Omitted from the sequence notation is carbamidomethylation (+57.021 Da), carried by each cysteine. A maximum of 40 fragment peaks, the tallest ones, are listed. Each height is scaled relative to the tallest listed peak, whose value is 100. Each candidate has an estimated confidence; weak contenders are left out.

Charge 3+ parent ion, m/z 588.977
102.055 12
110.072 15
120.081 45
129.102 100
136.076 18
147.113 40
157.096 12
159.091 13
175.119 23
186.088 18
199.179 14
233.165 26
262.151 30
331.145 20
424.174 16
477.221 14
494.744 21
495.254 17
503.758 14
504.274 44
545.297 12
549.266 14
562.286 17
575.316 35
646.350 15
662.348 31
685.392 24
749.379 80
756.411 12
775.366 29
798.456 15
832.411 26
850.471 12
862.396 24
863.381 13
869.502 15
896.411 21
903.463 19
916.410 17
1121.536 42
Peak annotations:
102.055: immonium E
129.102: b2²⁺
175.119: y1
262.151: y2
504.274: y4
575.316: y5
662.348: y6
685.392: b6
749.379: y7
832.411: y8-CH4SO
869.502: b8
896.411: y8
ID: KKEEAVLAM[Oxidation]SSALESR (confident, 99%)
Modified residues: oxidation on M9
Molecular formula: C73H129N21O27S
Calculated monoisotopic mass: 1763.9087 Da
Intensity explained: 45%
Taxon: Trypanosoma brucei
Neutral mass: 1763.909 Da
Order not fixed by the main ion series: E3-V6, L7-A8, L13-E14

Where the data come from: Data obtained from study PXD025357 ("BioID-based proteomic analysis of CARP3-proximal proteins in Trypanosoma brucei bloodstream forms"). Species sampled: Trypanosoma brucei. Sample conditions: material: cells; time: bloodstream form. Digestion was done with trypsin. Measurements were performed with Q Exactive as the instrument. Peaks come from MaxQuant's processed lists, in which most multiply charged fragments are given as 1+.